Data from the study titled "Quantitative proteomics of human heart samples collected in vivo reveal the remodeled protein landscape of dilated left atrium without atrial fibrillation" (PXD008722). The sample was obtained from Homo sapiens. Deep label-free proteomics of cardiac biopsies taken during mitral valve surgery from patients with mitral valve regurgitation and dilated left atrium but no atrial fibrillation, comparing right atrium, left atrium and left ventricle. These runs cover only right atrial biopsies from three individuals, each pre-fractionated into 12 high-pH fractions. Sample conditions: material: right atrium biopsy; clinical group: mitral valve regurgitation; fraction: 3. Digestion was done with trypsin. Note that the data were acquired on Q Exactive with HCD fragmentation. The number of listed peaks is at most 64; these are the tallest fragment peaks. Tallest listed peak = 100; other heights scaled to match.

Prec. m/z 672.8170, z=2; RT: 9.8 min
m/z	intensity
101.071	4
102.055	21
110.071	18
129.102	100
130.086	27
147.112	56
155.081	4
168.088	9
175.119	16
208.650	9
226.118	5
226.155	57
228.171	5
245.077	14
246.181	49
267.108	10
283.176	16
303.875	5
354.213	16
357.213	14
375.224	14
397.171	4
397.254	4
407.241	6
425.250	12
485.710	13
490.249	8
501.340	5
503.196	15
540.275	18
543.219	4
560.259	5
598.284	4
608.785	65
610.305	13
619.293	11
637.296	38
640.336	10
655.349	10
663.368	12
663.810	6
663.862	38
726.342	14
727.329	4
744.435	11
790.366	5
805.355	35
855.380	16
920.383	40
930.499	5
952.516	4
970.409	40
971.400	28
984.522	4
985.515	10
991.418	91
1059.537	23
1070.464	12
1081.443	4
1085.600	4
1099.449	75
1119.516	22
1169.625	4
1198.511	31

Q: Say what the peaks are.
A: 129.102 y1-H2O, 991.418 y9, 1099.449 b11, 608.785 y11^2, 226.155 internal PK, 147.112 y1, 246.181 y2, 970.409 b10, 920.383 y8, 637.296 y12^2, 805.355 y7, 1198.511 b12, 130.086 y1-NH3, 1119.516 y10, 102.055 E immonium, 540.275 b6, 855.380 b9, 283.176 internal GPK, 354.213 b4, 245.077 internal ED, 357.213 y3-H2O, 375.224 y3, 726.342 b8, 485.710 b10^2, 425.250 b5, 619.293 y5, 490.249 y4, 663.810 p-H2O^2, 407.241 b5-H2O, 560.259 y10^2, 226.118 b3, 228.171 y2-H2O, 101.071 a2, 1081.443 b11-H2O, 397.254 a5, 598.284 internal PKADGE, 155.081 internal GP

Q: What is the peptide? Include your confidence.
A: AGPKADGEEDEVK
Reliability: firm, 99%

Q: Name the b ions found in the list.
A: b3, b4, b5, b6, b8, b9, b10, b11 and b12.

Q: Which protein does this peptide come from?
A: Spliceosome associated factor 3, U4/U6 recycling protein (SART3, Q15020), residues 18 to 30.

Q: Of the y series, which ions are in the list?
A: y1, y2, y3, y4, y5, y7, y8, y9, y10, y11 and y12.

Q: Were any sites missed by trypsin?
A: 1: after K4.